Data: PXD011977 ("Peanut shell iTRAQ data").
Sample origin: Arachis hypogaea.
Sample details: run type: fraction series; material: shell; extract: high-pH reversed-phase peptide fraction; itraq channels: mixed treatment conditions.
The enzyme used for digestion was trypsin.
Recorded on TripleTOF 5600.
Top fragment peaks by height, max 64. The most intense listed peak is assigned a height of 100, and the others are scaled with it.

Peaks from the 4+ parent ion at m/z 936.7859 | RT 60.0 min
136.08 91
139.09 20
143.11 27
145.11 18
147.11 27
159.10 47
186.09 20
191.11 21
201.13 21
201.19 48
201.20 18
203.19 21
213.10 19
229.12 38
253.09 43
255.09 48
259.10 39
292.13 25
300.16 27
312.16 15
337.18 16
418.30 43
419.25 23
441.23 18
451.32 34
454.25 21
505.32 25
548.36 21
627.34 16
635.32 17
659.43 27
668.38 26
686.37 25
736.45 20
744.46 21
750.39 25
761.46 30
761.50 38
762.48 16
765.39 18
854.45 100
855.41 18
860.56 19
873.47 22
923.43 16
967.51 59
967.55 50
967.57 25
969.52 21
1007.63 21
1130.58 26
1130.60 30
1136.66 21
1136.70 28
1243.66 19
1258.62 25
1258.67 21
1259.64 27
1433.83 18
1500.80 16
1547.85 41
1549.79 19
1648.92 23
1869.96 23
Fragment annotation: b5 (854.45) | b6 (967.55) | b1 (418.30) | y4 (761.50) | y1 (451.32) | b7 (1130.60) | int(ADL) (300.16) | b3 (668.38) | b2 (505.32) | y13 (1648.92) | y7 (1136.66) | b8 (1258.67) | y6 (1007.63) | y4-17 (744.46) | y5 (860.56) | y10 (1433.83)
Candidate peptides: {"(+304.21)-ISYADLYQLAGVVAVEVTGGPTVEFVPGRK(+304.21)": "strong, 90%"}
Modifications: an iTRAQ 8-plex tag on the N-terminus and an iTRAQ 8-plex tag on K30
Molecular formula: C158[13C]14H275N41[15N]2O49
Precursor mass error: +10.3 ppm
Share of listed intensity explained: 29%
Bond coverage: 14 of 29
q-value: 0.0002
Measured neutral mass: 3743.114 Da
Order taken from the database: A4-D5, L9-V17, T18-G20, P21-V23, P27-R29